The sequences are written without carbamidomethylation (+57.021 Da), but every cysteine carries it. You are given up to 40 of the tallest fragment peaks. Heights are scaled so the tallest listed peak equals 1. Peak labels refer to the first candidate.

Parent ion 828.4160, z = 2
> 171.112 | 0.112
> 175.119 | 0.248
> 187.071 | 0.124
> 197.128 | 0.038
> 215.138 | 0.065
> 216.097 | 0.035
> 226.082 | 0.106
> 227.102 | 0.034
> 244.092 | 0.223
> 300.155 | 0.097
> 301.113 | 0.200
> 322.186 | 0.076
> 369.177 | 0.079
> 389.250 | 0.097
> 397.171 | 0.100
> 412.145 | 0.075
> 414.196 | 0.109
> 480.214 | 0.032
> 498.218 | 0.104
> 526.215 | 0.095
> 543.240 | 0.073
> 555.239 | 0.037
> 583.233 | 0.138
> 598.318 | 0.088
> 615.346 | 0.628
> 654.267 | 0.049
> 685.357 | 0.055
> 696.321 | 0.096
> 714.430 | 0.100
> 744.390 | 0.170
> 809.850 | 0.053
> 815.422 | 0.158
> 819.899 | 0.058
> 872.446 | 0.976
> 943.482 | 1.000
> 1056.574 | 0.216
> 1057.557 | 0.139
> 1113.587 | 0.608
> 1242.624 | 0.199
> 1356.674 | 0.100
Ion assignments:
175.119  y1
389.250  y3
615.346  y5
744.390  y6
815.422  y7
872.446  y8
943.482  y9
1056.574  y10
1113.587  y11
1242.624  y12
1356.674  y13
171.112  b2
300.155  b3
414.196  b4
543.240  b5
598.318  y5-NH3
397.171  b4-NH3
526.215  b5-NH3
583.233  b6-NH3
696.321  b7-NH3
819.899  prec-NH3^2
187.071  int GE
197.128  int TL-H2O
215.138  int TL
216.097  int EN-CO
226.082  int EN-H2O
227.102  int EP
244.092  int EN
301.113  int GEN
Leading candidate: LGENEGLAGAEPETLR, probability 0.99
PTMs: none
Share of listed intensity explained: 89%
Cleavages seen: 12 of 15
Organism: Ruegeria pomeroyi
Measured neutral mass: 1654.817 Da
Order not shown by the fragments: L1-G2, P12-E13, T14-L15

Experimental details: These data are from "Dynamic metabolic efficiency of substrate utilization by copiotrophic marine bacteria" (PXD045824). Species in the dataset: Alteromonas macleodii and Ruegeria pomeroyi DSS-3. The sample: strain: DSS-3; material: cells; medium: acetate. Protein cleavage by trypsin. Run on Orbitrap Fusion.